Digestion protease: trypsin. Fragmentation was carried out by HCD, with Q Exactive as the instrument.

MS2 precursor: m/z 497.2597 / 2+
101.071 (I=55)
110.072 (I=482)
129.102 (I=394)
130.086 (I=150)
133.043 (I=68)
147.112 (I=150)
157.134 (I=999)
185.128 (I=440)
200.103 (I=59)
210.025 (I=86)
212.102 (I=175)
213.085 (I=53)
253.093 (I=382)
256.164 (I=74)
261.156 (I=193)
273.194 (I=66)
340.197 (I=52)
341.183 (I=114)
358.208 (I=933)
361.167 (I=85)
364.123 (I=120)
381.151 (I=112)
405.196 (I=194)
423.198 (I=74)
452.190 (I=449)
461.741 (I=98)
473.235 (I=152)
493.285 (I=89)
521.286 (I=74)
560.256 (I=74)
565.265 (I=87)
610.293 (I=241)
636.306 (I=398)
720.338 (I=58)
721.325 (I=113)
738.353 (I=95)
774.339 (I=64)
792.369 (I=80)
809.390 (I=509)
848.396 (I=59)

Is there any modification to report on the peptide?
No, there is none to report.

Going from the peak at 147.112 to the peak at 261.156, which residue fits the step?
The residue mass of asparagine (N) is 114.043, which matches the gap of 114.044.

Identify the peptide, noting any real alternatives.
ALAQHDPNK
Confidence in the match: 99%

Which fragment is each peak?
mz,ion
101.071,imm. Q
110.072,imm. H
129.102,y1-H2O
130.086,y1-NH3
147.112,y1
157.134,a2
185.128,b2
200.103,int(AQ)
212.102,int(PN)
213.085,int(DP)
253.093,int(HD)
256.164,b3
261.156,y2
340.197,y3-H2O
341.183,y3-NH3
358.208,y3
361.167,y6-NH3++
381.151,int(QHD)
405.196,y7++
452.190,int(AQHD)
461.741,y8++
473.235,y4
493.285,a5
521.286,b5
610.293,y5
636.306,b6
720.338,y6-H2O
721.325,y6-NH3
738.353,y6
792.369,y7-NH3
809.390,y7

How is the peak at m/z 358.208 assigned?
That peak, m/z 358.208, is y3: the last 3 residues (PNK), charge 1+.

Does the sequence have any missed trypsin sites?
No site was missed.

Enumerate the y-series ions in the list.
y1, y2, y3, y4, y5, y6, y7 and y8.